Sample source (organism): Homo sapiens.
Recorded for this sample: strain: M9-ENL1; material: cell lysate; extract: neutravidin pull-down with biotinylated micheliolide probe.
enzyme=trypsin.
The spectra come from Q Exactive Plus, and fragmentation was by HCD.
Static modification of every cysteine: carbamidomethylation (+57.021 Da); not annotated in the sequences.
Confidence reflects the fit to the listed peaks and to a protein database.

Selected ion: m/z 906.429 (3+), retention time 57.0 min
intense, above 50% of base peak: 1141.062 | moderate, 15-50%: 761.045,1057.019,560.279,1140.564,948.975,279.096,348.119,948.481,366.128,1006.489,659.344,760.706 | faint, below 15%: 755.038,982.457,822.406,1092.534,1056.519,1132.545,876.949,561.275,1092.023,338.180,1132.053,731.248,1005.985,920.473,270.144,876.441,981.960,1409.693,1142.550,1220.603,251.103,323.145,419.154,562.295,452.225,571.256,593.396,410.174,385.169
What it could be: {"YDSAPATDGSGTALGW(ox)TVAWKNNYR": 0.20, "YDSAPATDGSGTALGWTVAW(ox)KNNYR": 0.20, "other": 0.60}
Measured neutral mass: 2716.265 Da
Assignments for the first candidate:
a2	251.103
internal PAT	270.144
b2	279.096
y2	338.180
b3-H2O	348.119
b3	366.128
b4-H2O	419.154
y3	452.225
y15^2	876.949
y16^2	920.473
y17^2	948.975
y18^2	1006.489
y19^2	1057.019
y20^2	1092.534
y21-H2O^2	1132.053
y21-NH3^2	1132.545
y21^2	1141.062